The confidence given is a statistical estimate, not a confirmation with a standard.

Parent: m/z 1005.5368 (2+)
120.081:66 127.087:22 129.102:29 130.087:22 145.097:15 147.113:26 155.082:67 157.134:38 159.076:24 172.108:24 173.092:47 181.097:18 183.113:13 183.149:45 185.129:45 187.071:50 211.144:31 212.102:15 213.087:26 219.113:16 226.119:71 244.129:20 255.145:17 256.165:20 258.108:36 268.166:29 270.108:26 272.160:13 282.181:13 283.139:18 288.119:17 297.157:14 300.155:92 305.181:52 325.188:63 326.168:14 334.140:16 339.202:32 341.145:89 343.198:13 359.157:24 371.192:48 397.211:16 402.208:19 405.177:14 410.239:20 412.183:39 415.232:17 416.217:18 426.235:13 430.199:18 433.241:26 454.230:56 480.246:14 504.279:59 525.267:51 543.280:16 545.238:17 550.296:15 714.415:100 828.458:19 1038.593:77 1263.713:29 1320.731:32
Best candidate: DAIATAFGPGAPLNPIAQGTK
Certainty: 0.99
Alternative assignments: nothing close
Calculated monoisotopic mass: 2009.0582 Da
Mass error: +0.4 ppm
Share of listed intensity explained: 75%
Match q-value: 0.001
Source protein: Lipase (Q2QCM4)
Residues: 77-97
Measured neutral mass: 2009.059 Da
Assignments:
imm F	120.081
GP-CO internal	127.087
y1-H2O	129.102
y1-NH3	130.087
AT-CO internal	145.097
y1	147.113
GP internal	155.082
AI-CO internal	157.134
a2	159.076
AT internal	173.092
PL-CO internal	183.149
AI internal	185.129
b2	187.071
PL internal	211.144
NP internal	212.102
AF internal	219.113
PGA internal	226.119
ATA internal	244.129
AIA internal	256.165
a3	272.160
APL internal	282.181
GPGA internal	283.139
b3	300.155
y3	305.181
PLN internal	325.188
GAPL internal	339.202
a4	343.198
b4	371.192
PIAQ internal	410.239
y4-H2O	415.232
y4-NH3	416.217
y4	433.241
b5-H2O	454.230
y5	504.279
b6-H2O	525.267
b6	543.280
PGAPLN internal	550.296
y7	714.415
y8	828.458
y10	1038.593
y13	1263.713
y14	1320.731

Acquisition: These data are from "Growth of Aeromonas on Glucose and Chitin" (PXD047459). Species in the dataset: Aeromonas bestiarum and Aeromonas rivuli. Sample conditions: strain: DSM 13956; material: culture supernatant (secretome); medium: M9 minimal medium with amorphous chitin 0.5 g/L. Proteins were subjected to digestion with trypsin. Tandem mass spectra were obtained on Q Exactive HF by means of HCD fragmentation.